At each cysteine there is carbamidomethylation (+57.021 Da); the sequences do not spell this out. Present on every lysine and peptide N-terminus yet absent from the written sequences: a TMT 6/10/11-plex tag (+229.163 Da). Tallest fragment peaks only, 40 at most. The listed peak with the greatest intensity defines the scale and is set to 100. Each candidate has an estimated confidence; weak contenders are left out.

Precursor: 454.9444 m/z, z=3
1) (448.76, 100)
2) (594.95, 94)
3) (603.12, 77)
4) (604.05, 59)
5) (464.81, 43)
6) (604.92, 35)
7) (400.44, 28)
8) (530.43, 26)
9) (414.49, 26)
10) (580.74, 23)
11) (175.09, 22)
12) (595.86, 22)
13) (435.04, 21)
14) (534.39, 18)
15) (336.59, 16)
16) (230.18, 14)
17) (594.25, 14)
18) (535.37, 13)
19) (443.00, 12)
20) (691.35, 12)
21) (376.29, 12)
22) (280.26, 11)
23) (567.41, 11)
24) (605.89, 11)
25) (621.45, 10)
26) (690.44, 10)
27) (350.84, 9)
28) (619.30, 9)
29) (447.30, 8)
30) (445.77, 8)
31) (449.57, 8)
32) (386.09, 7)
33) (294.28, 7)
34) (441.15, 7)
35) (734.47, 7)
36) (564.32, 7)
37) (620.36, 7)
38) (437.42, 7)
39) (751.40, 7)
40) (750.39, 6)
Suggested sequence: KLVEMER
Estimated confidence: near certain, 99%
PTMs: only the fixed ones | Molecular formula: C54[13C]8H109N13[15N]2O16S | Calculated monoisotopic mass: 1361.8107 Da | Explained intensity: 31% | Backbone bonds with an ion: 6 of 6 | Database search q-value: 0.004 | Species: Homo sapiens
Peak assignments:
- 594.95: b6++
- 464.81: b4++
- 400.44: b3++
- 530.43: b5++
- 175.09: y1
- 435.04: y3
- 350.84: b2++
- 294.28: b1++
- 564.32: y4

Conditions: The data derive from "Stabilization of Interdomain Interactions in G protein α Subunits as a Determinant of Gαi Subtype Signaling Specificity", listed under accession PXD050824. The analysed material came from Homo sapiens. On-bead tryptic digestion of proximity-labeled proteins, TMT 11-plex labeling, high-pH reversed-phase fractionation into eight fractions; nanoLC C18 50 cm, Orbitrap Fusion with multinotch SPS-MS3 quantitation. The protease used was trypsin. The instrument in this experiment was Orbitrap Fusion; ions were fragmented by CID. Fragment masses are of low resolution, good to about 0.5 m/z.